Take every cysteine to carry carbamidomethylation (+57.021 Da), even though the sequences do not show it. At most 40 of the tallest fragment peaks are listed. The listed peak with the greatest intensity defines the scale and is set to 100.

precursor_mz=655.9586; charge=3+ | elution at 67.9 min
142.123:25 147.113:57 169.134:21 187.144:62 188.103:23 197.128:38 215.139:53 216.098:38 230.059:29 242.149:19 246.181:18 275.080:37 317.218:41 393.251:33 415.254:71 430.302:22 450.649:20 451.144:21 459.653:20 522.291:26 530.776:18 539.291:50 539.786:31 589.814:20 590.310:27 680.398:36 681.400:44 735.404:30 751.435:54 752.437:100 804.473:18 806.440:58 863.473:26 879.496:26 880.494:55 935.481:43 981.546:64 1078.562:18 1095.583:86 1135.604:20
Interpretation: CNMCHQSLEANVEFVK (99%)
PTMs: only the fixed ones
Precursor error: -0.2 ppm
Bonds covered: 10 of 15
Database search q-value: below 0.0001
Protein match: LIM zinc-binding domain-containing protein (NEMVEDRAFT_v1g127058, A7SQ31)
Measured neutral mass: 1964.854 Da
Peaks accounted for:
147.11,y1
197.13,y3^2
246.18,y2
275.08,b2
393.25,y3
450.65,b7-H2O^2
451.14,b7-NH3^2
459.65,b7^2
522.29,y4
735.40,y6
806.44,y7
935.48,y8
1135.60,y10
Probably mixed in: LTNTQASYLGIK, 2+, precursor 654.86. Ions: b2 215.14, y3 317.22, y4 430.30, y6 680.40, y7 751.44, y8 879.50

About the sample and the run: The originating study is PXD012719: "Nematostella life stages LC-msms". In terms of species, the sample is from Nematostella vectensis. Protein cleavage by trypsin. Run on Q Exactive, fragmented with HCD.